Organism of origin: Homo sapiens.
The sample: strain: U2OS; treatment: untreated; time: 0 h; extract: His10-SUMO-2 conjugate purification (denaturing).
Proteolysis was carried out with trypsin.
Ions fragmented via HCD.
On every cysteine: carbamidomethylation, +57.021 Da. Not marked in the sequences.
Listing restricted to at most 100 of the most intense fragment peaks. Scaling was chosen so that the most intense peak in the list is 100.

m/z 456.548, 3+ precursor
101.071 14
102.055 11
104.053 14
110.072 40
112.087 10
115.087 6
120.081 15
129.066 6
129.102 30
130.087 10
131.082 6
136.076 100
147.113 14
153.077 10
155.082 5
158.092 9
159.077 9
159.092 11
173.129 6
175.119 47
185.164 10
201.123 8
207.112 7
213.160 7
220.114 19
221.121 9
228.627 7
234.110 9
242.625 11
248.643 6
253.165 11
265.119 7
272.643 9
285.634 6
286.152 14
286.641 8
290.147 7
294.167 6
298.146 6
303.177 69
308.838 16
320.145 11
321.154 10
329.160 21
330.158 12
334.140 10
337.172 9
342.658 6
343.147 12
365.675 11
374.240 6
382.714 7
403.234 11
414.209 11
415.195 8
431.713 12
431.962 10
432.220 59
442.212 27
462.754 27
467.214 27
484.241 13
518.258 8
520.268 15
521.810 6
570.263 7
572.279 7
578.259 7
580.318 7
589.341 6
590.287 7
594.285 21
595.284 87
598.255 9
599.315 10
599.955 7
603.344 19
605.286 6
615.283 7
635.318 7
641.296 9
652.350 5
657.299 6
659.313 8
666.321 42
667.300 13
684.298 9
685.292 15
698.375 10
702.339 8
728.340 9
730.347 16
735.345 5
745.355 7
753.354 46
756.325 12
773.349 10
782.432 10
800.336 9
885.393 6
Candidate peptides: {"[+43.0058]-HRFMSAYEQR": "confident, 99%"}
Calculated mass: 1366.6201 Da; Share of listed intensity explained: 57%; Protein: Splicing factor 3A subunit 2 (SF3A2, Q15428); Location: 149-158; Taxon: Homo sapiens; Neutral mass: 1366.622 Da
Identified fragments:
y1 175.119
y2 303.177
y3 432.220
y4 595.284
y4(2+) 298.146
y5 666.321
y6 753.354
y9(2+) 594.285
b2 337.172
b3 484.241
b3(2+) 242.625
b4 615.283
b6 773.349
y1-NH3 158.092
y2-NH3 286.152
y3-H2O 414.209
y3-NH3 415.195
y4-NH3 578.259
y6-H2O 735.345
b2-NH3 320.145
b3-NH3 467.214
b3-NH3(2+) 234.110
b4-NH3 598.255
b5-H2O 684.298
b5-NH3 685.292
b5-H2O(2+) 342.658
b5-NH3(2+) 343.147
b6-NH3 756.325
a1 153.077
a6 745.355
SA-CO internal 131.082
SA internal 159.077
imm. Q 101.071
imm. E 102.055
imm. M 104.053
imm. H 110.072
imm. R-NH3 112.087
imm. F 120.081
imm. Y 136.076